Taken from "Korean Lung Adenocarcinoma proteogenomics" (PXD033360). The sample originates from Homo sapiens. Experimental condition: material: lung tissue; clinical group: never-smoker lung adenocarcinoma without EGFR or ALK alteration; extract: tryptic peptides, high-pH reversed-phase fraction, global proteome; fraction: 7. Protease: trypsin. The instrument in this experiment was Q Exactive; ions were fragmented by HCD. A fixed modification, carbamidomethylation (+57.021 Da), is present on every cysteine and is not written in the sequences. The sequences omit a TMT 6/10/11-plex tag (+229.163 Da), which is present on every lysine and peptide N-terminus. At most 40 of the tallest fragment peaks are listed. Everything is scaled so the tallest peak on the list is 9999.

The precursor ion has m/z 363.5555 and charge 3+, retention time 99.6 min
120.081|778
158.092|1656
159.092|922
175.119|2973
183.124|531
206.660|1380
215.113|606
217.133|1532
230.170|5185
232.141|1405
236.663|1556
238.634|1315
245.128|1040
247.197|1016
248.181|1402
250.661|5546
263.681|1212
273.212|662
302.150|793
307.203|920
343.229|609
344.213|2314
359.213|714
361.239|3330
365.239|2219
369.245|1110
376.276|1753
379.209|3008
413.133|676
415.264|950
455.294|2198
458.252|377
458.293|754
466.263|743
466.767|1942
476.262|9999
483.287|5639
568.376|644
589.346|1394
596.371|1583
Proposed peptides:
#1 NRLPFGR [confident]
Calculated monoisotopic mass: 1087.6454 Da
Precursor mass error: -0.6 ppm
Share of listed intensity explained: 65%
Backbone bonds with an ion: 6 of 6
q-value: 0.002
From protein: Tubulin--tyrosine ligase (TTL, Q8NG68)
Protein's organism: Homo sapiens
Labelled peaks: 476.262 y4, 483.287 b2-17, 250.661 b2^2, 230.170 cleaved tag, 379.209 y3, 175.119 y1, 344.213 b1, 158.092 y1-17, 596.371 b3-17, 217.133 int. PF-28, 232.141 y2, 589.346 y5, 238.634 y4^2, 245.128 int. PF, 307.203 b3^2, 302.150 int. PFG, 120.081 imm(F), 215.113 y2-17, 458.252 y4-18